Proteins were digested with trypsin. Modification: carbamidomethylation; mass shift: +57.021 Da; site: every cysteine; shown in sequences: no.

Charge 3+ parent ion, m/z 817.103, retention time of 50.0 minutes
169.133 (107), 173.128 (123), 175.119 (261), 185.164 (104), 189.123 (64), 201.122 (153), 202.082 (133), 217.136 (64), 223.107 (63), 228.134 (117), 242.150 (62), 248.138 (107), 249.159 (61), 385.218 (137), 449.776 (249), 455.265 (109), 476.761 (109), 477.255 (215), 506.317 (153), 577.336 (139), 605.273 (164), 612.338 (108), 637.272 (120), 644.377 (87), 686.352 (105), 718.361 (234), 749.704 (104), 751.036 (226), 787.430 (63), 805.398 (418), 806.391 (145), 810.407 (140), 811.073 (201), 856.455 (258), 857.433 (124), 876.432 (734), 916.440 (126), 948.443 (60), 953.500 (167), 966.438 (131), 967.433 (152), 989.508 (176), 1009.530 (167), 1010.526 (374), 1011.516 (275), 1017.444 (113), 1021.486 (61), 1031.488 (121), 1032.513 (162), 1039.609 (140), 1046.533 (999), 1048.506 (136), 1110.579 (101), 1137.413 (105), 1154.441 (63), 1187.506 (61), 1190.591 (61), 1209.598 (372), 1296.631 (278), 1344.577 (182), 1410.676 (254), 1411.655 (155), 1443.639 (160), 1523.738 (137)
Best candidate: RIDKINSVLNSYGIASIEEAEK
Reliability: secure, 99%
Modified residues: none
Chemical formula: C106H177N29O37
Theoretical neutral mass: 2448.2860 Da
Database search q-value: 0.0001
Order not shown by the fragments: R1-D3, K4-V8, E18-K22
Peak identities:
605.273	y5
718.361	y6
805.398	y7
876.432	y8
989.508	y9
1046.533	y10
1209.598	y11
1296.631	y12
1410.676	y13
1523.738	y14
385.218	b3
1039.609	b9
577.336	b10(2+)
787.430	b14(2+)
455.265	b8-NH3(2+)
612.338	b11-NH3(2+)
173.128	internal SI-CO
201.122	internal SI
202.082	internal NS
228.134	internal IN
242.150	internal GIA